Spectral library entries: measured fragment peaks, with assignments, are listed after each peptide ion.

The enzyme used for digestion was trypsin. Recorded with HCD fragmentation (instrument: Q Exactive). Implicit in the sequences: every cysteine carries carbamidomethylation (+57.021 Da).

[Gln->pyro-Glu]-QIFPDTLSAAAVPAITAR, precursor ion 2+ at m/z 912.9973
136.075 2
175.119 6 y1+
213.087 11 PD internal
219.113 2
261.156 2
270.108 4
286.138 3
296.124 38 PDT-H2O internal
314.134 31 PDT internal
347.203 12 y3+
348.185 4
360.154 3 FPD internal
363.203 2
372.190 3 b3+
381.213 4
399.224 3
409.208 9
427.221 6 PDTL internal
443.192 4
461.208 3
461.272 2
496.240 8
514.249 6 PDTLS internal
549.264 2
567.278 5
584.271 4 b5+
595.279 2
611.354 3 y6-NH3+
628.377 100 y6+
638.313 2
641.292 2
656.326 8
661.340 2
663.312 2
667.307 22 b6-H2O+
685.318 25 b6+
709.361 2
718.399 7 y15-H2O++
727.454 28 y7+
727.904 2
752.396 3
780.391 25 b7-H2O+
798.493 34 y8+
800.936 3 y16++
803.393 2
826.434 4
867.421 5 b8-H2O+
869.520 42 y9+
885.433 4 b8+
938.462 8 b9-H2O+
940.558 28 y10+
976.528 4
1027.591 70 y11+
1029.584 3
1047.566 8
1048.571 9
1098.550 2 b11+
1140.675 16 y12+
1160.656 3
1161.655 6
1232.699 3
1241.730 4 y13+
1356.740 2 y14+
1453.805 3 y15+
Estimated probability: 99%

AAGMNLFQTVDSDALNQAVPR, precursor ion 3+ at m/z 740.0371
157.134 5 AL-CO internal
173.128 5 TV-CO internal
175.119 18 y1+
185.128 5 AL internal
200.103 12 b3+
201.123 8 TV internal
228.134 12 NL internal
230.113 4 QT internal
232.140 4
243.109 11 NQ internal
249.160 6
255.145 14 y2-NH3+
272.171 100 y2+
276.135 4 FQ internal
286.139 5
300.083 5 DSD-H2O internal
314.144 4 NQA internal
316.156 4
318.093 4 DSD internal
328.188 5
337.165 9
343.161 13
371.240 25 y3+
389.129 4 DSDA internal
428.160 5 b5-NH3+
442.277 30 y4+
445.177 4
456.246 12
461.247 14
513.252 4
527.330 4
530.274 6 a6+
541.243 10 b6-NH3+
555.316 4
558.271 16 b6+
570.336 21 y5+
576.273 10
667.359 8 y6-NH3+
673.326 39
684.379 56 y6+
686.377 4
688.314 8 b7-NH3+
695.349 5
705.340 10 b7+
765.921 6
797.463 26 y7+
816.373 8 b8-NH3+
833.402 14 b8+
868.501 12 y8+
916.438 10 b9-H2O+
925.546 56
934.456 6
971.508 6
983.527 9 y9+
1015.500 5 b10-H2O+
1024.616 6
1033.515 5 b10+
1039.511 7
1070.561 9 y10+
1168.561 5 y11-NH3+
1185.587 23 y11+
1252.723 7
1421.652 5
1422.625 5
Estimated probability: 99%